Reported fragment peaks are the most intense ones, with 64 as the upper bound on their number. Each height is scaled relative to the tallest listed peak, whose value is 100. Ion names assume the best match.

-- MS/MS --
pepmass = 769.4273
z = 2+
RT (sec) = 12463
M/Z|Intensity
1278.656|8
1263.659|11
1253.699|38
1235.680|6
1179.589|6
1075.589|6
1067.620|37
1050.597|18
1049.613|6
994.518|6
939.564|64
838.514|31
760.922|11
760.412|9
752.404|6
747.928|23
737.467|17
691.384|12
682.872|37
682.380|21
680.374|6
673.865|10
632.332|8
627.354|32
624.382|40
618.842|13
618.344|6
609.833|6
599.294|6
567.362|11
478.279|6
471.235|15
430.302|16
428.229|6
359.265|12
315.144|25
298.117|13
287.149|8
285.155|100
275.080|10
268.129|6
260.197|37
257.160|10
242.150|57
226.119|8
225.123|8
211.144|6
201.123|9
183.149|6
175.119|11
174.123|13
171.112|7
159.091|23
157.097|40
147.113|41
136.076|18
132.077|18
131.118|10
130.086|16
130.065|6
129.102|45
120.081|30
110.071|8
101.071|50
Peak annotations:
y1 147.11
y2 260.20
y3 359.27
y4 430.30
y5 567.36
y6 624.38
y7 737.47
y8 838.51
y9 939.56
y10 1067.62
y11 1253.70
y11(2+) 627.35
y12(2+) 691.38
b1 157.10
b2 285.16
b3 471.24
b4 599.29
b10 1179.59
b11 1278.66
y1-17 130.09
y10-18 1049.61
y10-17 1050.60
y11-18 1235.68
y11-18(2+) 618.34
y11-17(2+) 618.84
y12-18(2+) 682.38
y12-17(2+) 682.87
b2-17 268.13
a1 129.10
a2 257.16
internal LG 171.11
internal QW-28 287.15
internal QW 315.14
immonium Q 101.07
immonium H 110.07
immonium W 159.09
Best match: (carb)-LQWQTTLGHAVLK
Match probability: 99%
Alternatives: n/a
Modified residues: carbamylation on the N-terminus
Error: -0.8 ppm
Share of listed intensity explained: 72%
Backbone bonds with an ion: 12 of 12
Organism: Homo sapiens
Measured neutral mass: 1536.840 Da
Order not fixed by the main ion series: none

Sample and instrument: Taxon: Homo sapiens. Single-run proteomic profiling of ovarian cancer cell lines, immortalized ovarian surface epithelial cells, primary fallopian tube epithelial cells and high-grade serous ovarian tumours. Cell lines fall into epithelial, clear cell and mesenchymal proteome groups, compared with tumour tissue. The sample: material: cell line; strain: 59M. The digesting enzyme was trypsin. Precursor fragmentation: HCD.